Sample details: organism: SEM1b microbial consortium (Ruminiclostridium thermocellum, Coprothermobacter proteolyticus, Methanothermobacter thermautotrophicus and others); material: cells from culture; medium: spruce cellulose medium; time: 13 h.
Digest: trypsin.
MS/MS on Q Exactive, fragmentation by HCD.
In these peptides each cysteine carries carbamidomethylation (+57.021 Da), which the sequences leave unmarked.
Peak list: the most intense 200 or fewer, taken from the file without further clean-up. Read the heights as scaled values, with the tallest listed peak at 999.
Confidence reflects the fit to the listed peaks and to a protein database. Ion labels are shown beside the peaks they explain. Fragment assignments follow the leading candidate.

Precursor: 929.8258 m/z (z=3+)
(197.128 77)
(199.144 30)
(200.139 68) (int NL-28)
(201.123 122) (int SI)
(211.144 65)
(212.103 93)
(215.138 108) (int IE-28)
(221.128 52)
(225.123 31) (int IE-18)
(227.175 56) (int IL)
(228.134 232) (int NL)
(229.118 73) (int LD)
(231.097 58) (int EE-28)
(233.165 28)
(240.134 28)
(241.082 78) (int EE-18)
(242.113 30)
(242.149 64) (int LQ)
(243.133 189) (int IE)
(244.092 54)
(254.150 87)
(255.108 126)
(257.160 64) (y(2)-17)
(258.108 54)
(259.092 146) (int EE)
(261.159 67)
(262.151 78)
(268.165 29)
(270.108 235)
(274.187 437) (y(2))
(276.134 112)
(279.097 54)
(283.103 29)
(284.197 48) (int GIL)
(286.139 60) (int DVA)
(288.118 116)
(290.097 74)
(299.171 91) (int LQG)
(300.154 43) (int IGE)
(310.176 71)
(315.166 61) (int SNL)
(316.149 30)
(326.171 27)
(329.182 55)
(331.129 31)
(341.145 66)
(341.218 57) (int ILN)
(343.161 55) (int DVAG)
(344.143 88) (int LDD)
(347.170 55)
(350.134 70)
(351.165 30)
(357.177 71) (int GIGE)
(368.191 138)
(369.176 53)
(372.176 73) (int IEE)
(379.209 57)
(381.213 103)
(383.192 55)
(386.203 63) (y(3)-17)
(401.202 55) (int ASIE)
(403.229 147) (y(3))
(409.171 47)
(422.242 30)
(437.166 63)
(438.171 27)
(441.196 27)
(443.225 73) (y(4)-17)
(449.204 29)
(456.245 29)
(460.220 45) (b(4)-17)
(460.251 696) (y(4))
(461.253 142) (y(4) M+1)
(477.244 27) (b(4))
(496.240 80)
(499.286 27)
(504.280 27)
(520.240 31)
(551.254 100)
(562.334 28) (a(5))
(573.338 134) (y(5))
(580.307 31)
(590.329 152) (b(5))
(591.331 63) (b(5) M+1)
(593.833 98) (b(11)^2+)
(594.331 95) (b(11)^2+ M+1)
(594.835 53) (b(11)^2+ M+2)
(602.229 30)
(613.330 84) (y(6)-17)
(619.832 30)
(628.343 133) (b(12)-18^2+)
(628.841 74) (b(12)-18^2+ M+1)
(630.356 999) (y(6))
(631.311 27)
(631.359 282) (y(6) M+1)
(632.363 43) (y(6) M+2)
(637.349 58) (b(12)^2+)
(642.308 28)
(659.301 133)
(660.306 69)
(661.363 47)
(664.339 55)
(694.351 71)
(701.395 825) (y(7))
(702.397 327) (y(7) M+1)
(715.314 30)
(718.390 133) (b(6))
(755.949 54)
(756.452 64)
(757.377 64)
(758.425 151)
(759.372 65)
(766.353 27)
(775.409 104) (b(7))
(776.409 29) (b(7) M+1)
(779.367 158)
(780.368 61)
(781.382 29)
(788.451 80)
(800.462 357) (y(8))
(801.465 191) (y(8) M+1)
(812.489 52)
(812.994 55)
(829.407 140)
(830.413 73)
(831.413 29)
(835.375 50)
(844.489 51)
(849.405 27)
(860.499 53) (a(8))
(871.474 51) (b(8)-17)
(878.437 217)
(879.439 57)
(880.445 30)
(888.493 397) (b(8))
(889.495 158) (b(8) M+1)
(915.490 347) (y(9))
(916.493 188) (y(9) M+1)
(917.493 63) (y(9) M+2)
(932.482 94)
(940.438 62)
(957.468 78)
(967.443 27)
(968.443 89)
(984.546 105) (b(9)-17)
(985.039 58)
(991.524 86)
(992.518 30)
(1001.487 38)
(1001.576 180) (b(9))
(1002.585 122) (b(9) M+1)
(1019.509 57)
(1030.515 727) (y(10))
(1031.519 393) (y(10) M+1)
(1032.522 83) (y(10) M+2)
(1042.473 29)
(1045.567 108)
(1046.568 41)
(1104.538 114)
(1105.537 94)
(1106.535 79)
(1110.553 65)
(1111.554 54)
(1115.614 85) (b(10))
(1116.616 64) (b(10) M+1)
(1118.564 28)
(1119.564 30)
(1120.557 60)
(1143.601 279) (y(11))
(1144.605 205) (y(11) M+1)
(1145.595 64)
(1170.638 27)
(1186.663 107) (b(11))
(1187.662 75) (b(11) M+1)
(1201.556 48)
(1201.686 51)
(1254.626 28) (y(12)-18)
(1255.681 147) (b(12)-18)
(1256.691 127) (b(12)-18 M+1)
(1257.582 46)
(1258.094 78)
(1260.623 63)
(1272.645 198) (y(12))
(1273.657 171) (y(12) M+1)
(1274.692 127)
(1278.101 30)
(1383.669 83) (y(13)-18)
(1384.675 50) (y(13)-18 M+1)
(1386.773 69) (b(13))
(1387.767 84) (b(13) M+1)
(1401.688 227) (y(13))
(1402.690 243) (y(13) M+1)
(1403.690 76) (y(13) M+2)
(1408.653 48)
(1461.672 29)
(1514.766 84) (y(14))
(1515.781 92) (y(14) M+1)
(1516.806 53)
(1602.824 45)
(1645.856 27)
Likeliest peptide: KFSNLQGILNASIEELDDVAGIGEVR (very strong)
PTMs: none
Chemical formula: C121H199N33O42
Error: +3.8 ppm
Cleavages seen: 21 of 25
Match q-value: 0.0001
Protein: DNA integrity scanning protein DisA (disA, A3DGC7)
Position in protein: 313-338
Precursor neutral mass: 2786.456 Da
Order not fixed by the main ion series: K1-N4, V25-R26